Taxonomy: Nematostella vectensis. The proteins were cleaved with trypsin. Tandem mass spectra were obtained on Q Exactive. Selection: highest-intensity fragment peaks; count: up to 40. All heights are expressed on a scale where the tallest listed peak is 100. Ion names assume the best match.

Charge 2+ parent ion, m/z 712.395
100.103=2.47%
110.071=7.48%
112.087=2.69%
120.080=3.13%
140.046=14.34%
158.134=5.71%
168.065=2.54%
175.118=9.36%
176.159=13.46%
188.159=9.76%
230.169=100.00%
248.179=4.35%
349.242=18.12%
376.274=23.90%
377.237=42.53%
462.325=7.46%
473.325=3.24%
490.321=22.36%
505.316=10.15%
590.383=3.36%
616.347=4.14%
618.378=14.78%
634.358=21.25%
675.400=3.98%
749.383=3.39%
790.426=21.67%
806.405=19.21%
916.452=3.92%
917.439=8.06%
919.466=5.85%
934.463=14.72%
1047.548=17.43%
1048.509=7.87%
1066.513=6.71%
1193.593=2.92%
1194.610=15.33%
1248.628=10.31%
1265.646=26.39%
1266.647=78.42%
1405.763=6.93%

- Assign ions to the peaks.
  - 376.274: y1
- 505.316: y2
- 634.358: y3
- 749.383: y4
- 806.405: y5
- 934.463: y6
- 1047.548: y7
- 377.237: b1
- 490.321: b2
- 618.378: b3
- 675.400: b4
- 790.426: b5
- 919.466: b6
- 1048.509: b7
- 616.347: y3-H2O
- 916.452: y6-H2O
- 917.439: y6-NH3
- 349.242: a1
- 462.325: a2
- 590.383: a3
- 120.080: Imm-F
- 230.169: whole tag

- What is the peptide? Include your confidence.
  [TMT6plex]-FIQGDEEK[TMT6plex] (secure)

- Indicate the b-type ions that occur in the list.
  b1, b2, b3, b4, b5, b6 and b7.